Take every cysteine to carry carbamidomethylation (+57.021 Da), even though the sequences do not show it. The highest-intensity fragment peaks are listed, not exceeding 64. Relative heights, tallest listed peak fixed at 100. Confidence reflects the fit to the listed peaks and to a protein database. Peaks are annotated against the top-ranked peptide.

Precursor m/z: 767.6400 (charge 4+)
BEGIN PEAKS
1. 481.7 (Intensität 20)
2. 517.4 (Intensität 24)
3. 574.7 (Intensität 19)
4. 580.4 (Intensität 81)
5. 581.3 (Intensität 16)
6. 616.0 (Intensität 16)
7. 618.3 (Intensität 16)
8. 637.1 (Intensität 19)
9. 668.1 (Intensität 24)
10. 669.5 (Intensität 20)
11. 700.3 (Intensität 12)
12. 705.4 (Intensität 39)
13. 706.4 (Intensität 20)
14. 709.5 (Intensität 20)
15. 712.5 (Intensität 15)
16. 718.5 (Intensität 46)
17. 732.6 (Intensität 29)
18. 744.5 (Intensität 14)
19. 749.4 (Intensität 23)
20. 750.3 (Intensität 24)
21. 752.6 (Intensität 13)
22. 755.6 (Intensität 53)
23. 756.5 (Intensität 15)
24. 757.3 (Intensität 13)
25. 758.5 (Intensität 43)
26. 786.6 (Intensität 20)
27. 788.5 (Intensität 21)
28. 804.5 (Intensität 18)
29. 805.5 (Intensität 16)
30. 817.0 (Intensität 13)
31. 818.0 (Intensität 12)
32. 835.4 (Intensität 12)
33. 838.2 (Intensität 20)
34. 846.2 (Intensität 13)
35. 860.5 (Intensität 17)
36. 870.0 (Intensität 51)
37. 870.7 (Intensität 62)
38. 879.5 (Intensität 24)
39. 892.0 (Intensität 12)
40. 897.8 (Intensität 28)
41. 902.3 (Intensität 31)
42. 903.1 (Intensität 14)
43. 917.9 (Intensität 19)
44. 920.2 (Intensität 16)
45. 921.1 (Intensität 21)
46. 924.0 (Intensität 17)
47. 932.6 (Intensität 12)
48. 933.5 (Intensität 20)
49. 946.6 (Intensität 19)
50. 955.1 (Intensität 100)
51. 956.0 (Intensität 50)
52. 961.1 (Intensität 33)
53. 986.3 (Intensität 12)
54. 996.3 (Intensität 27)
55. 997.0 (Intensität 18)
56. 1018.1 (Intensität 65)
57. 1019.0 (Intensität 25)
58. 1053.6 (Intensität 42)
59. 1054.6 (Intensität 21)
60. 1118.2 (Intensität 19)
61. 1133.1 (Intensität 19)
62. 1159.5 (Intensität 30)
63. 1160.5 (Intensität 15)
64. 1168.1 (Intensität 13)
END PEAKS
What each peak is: 618.3 is y6, 705.4 is y7, 804.5 is y8, 933.5 is y9, 1159.5 is y11, 580.4 is y11(2+), 1018.1 is y19(2+), 1053.6 is y20(2+), 1118.2 is y21(2+), 668.1 is b13(2+), 732.6 is b14(2+), 846.2 is b16(2+), 955.1 is b18(2+), 755.6 is b21(3+), 517.4 is b10(2+) or b5-NH3, 706.4 is y7+i, 1160.5 is y11+i
Candidates, best first: {"NGKPHISVEAN(deam)GEEKVFAPEEVSAMVLGK": "85%"}
Cleavages seen: 11 of 28; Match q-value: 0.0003; Neutral mass: 3066.531 Da

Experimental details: The sample was sourced from Magallana gigas. Sample details: material: gill mitochondria; extract: phosphoprotein-enriched mitochondrial proteins. Digestion protease: trypsin. Fragmentation = CID. MS2 resolution: low (0.5 m/z tolerance).